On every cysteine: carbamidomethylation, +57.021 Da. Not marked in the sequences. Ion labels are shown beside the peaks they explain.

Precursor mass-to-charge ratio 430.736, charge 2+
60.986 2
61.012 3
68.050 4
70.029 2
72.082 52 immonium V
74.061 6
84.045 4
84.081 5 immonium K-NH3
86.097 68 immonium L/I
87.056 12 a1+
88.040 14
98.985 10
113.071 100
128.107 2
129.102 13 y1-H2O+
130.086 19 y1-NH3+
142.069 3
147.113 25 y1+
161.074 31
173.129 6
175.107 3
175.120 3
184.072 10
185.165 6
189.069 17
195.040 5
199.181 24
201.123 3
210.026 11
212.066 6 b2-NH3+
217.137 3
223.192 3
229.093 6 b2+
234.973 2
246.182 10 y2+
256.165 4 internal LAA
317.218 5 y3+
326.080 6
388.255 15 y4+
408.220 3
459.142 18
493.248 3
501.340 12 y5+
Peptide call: NNMLAAVK, near certain
Monoisotopic mass: 859.4586 Da | Cleavages seen: 6 of 7 | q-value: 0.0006 | Protein: Trigger factor (tig, P56420) | Precursor neutral mass: 859.457 Da | Order not fixed by the main ion series: none

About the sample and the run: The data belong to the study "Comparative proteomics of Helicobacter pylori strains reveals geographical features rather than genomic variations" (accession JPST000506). Experimental condition: organism: Helicobacter pylori. Cleavage enzyme: trypsin.